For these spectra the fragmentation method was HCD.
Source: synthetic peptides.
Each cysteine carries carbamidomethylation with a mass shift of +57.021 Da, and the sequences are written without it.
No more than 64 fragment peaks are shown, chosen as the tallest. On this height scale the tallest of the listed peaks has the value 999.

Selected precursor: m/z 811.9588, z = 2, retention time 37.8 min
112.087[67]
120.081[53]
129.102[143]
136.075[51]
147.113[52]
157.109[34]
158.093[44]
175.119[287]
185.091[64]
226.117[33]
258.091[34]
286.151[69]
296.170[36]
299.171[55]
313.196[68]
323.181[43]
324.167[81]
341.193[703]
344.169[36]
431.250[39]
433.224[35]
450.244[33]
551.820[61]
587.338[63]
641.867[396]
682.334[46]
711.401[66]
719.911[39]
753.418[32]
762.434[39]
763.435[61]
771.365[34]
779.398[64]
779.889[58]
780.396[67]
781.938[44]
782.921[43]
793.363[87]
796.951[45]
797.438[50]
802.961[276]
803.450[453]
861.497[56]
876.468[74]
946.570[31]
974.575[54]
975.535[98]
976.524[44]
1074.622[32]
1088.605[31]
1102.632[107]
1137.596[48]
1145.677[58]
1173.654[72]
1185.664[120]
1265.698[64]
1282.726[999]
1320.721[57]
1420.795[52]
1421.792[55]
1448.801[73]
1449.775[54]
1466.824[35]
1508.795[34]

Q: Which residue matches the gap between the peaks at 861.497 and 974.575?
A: The spacing of 113.078 matches leucine or isoleucine (L/I), whose residue mass is 113.084.

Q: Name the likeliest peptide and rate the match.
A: PSRPPIVNLQAFQR
Estimated confidence: high

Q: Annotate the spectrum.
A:
m/z 175.119: y1
m/z 450.244: y3
m/z 762.434: y6
m/z 876.468: y7
m/z 975.535: y8
m/z 1088.605: y9
m/z 1185.664: y10
m/z 1282.726: y11
m/z 641.867: y11^2
m/z 719.911: y12^2
m/z 763.435: y13^2
m/z 185.091: b2
m/z 341.193: b3
m/z 861.497: b8
m/z 431.250: b8^2
m/z 974.575: b9
m/z 1102.632: b10
m/z 551.820: b10^2
m/z 1173.654: b11
m/z 587.338: b11^2
m/z 1320.721: b12
m/z 1448.801: b13
m/z 157.109: y1-H2O
m/z 158.093: y1-NH3
m/z 286.151: y2-NH3
m/z 433.224: y3-NH3
m/z 1265.698: y11-NH3
m/z 1421.792: y12-NH3
m/z 711.401: y12-NH3^2
m/z 323.181: b3-H2O
m/z 324.167: b3-NH3
m/z 313.196: a3
m/z 1145.677: a11
m/z 1420.795: a13
m/z 802.961: precursor-H2O^2
m/z 803.450: precursor-NH3^2
m/z 112.087: R-NH3 immonium
m/z 120.081: F immonium

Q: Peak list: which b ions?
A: b2, b3, b8, b9, b10, b11, b12 and b13.

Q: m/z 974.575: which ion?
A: The peak at m/z 974.575 comes from b9, that is, the first 9 residues (PSRPPIVNL), charge 1+.

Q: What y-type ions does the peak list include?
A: y1, y3, y6, y7, y8, y9, y10, y11, y12 and y13.

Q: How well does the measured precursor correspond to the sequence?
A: Since the calculated m/z is 811.9599, the error works out to -1.4 ppm.